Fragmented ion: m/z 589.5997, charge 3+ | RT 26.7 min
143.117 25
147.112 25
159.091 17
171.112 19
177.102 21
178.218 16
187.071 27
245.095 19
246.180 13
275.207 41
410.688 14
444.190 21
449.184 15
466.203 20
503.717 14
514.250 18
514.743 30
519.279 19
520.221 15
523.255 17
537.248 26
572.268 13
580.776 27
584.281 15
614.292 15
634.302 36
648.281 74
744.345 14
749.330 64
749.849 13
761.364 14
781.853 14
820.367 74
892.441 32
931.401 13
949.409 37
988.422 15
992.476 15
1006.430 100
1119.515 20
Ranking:
* FGPM(ox)AQIGEADDEDKK (near certain)
Elemental formula: C74H115N19O29S; Calculated mass: 1765.7829 Da; Intensity explained: 77%; Cleavages seen: 12 of 15; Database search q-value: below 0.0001; Taxon: Flavobacterium johnsoniae; Precursor neutral mass: 1765.777 Da
Assigned peaks: 147.112 [y1 +K]; 275.207 [y2 +K]; 519.279 [y4 +ED]; 634.302 [y5 +D]; 749.330 [y6 +D]; 820.367 [y7 +A]; 410.688 [y7^2]; 949.409 [y8 +E]; 1006.430 [y9 +G]; 503.717 [y9^2]; 1119.515 [y10 +I]; 781.853 [y14^2]; 449.184 [b4]; 520.221 [b5 +A]; 648.281 [b6 +Q]; 761.364 [b7 +I]; 931.401 [y8-H2O]; 466.203 [y8-H2O^2]; 988.422 [y9-H2O]; 749.849 [y14-CH4SO^2]; 584.281 [b6-CH4SO]; 177.102 [a2]; 143.117 [internal IG-CO]; 171.112 [internal IG]; 187.071 [internal GE]; 245.095 [internal PM(ox)]; 444.190 [internal PM(ox)AQ]; 614.292 [internal PM(ox)AQIG]

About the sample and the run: This one is from Flavobacterium johnsoniae UW101. The sample: strain: UW101; extract: SDS-PAGE gel bands, trypsin digest. Protease for the digest: trypsin. MS used: Orbitrap Fusion Lumos.